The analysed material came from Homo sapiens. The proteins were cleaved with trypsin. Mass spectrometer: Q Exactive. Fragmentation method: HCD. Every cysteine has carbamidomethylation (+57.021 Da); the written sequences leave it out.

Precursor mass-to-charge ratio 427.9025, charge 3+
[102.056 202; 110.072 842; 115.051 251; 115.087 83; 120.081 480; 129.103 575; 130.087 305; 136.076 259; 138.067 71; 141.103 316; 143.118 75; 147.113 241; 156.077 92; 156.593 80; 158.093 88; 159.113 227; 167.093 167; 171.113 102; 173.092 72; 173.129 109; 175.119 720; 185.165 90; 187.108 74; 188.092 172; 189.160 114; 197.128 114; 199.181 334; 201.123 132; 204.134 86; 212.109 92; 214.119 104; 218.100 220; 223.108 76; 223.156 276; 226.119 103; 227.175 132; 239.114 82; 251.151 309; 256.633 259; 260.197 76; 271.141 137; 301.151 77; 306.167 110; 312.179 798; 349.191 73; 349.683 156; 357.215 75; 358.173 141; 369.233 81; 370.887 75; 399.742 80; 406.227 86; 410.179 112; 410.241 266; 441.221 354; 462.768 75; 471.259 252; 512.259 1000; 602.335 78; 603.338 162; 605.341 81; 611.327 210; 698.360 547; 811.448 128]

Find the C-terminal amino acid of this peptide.
Arginine, symbol R.

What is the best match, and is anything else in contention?
DK(gg)LLSVAEHR, probability 0.99

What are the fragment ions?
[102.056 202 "immonium E"; 110.072 842 "immonium H"; 115.051 251 "?"; 115.087 83 "?"; 120.081 480 "?"; 129.103 575 "?"; 130.087 305 "?"; 136.076 259 "?"; 138.067 71 "?"; 141.103 316 "?"; 143.118 75 "internal VA-CO"; 147.113 241 "?"; 156.077 92 "?"; 156.593 80 "y2²⁺"; 158.093 88 "y1-NH3"; 159.113 227 "internal SV-CO"; 167.093 167 "?"; 171.113 102 "internal VA"; 173.092 72 "?"; 173.129 109 "internal LS-CO"; 175.119 720 "y1"; 185.165 90 "?"; 187.108 74 "internal SV"; 188.092 172 "?"; 189.160 114 "?"; 197.128 114 "?"; 199.181 334 "internal LL-CO"; 201.123 132 "internal LS"; 204.134 86 "?"; 212.109 92 "y3-H2O²⁺"; 214.119 104 "?"; 218.100 220 "?"; 223.108 76 "?"; 223.156 276 "?"; 226.119 103 "?"; 227.175 132 "internal LL"; 239.114 82 "?"; 251.151 309 "?"; 256.633 259 "y4²⁺"; 260.197 76 "?"; 271.141 137 "?"; 301.151 77 "?"; 306.167 110 "y5²⁺"; 312.179 798 "y2"; 349.191 73 "?"; 349.683 156 "y6²⁺"; 357.215 75 "?"; 358.173 141 "b2"; 369.233 81 "?"; 370.887 75 "?"; 399.742 80 "?"; 406.227 86 "y7²⁺"; 410.179 112 "?"; 410.241 266 "?"; 441.221 354 "y3"; 462.768 75 "y8²⁺"; 471.259 252 "b3"; 512.259 1000 "y4"; 602.335 78 "?"; 603.338 162 "?"; 605.341 81 "?"; 611.327 210 "y5"; 698.360 547 "y6"; 811.448 128 "y7"]

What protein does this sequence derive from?
Malignant fibrous histiocytoma-amplified sequence 1 (MFHAS1, Q9Y4C4), residues 640 to 649.

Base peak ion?
The signal at m/z 512.259 is annotated y4: the last 4 residues (AEHR), charge 1+.

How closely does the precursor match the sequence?
The m/z should be 427.9018 in theory, so the error is +1.5 ppm.